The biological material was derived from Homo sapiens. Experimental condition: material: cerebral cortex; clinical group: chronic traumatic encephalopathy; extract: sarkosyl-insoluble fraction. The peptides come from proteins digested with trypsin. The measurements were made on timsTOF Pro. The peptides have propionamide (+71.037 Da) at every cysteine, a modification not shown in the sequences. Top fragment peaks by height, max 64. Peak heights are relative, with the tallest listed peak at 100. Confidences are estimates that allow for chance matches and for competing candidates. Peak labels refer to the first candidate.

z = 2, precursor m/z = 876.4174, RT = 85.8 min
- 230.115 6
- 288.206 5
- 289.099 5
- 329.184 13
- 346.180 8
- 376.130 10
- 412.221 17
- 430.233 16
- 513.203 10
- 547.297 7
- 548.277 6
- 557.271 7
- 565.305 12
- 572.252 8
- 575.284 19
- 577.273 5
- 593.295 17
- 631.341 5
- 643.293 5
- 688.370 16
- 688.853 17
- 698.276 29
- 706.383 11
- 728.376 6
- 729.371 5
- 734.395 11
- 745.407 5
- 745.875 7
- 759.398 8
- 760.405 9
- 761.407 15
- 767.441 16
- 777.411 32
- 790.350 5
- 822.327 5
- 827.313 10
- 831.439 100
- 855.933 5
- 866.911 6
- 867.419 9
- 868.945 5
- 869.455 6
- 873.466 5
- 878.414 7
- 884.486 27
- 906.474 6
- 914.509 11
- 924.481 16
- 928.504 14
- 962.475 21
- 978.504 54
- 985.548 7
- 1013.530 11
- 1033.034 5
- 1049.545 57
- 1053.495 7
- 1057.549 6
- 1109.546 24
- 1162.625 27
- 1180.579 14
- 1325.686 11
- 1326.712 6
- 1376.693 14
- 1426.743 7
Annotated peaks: 1109.546 is y8, 962.475 is y7, 688.853 is y11^2+, 1180.579 is y9, 1376.693 is y11, 565.305 is y4, 376.130 is b3, 867.419 is precursor-18^2+, 572.252 is b5, 547.297 is y4-18, 745.875 is y12^2+, 548.277 is y4-17, 728.376 is y5, 643.293 is b6, 790.350 is b7, 288.206 is y2
Putative IDs:
- SCNPVAFSFYNYLR (0.99)
Elemental formula: C81H114N20O22S
Theoretical neutral mass: 1750.8137 Da
Taxon: Homo sapiens
Precursor neutral mass: 1750.820 Da
Residues the ladder does not order: S1-C2, P4-V5, S8-F9, N11-Y12, L13-R14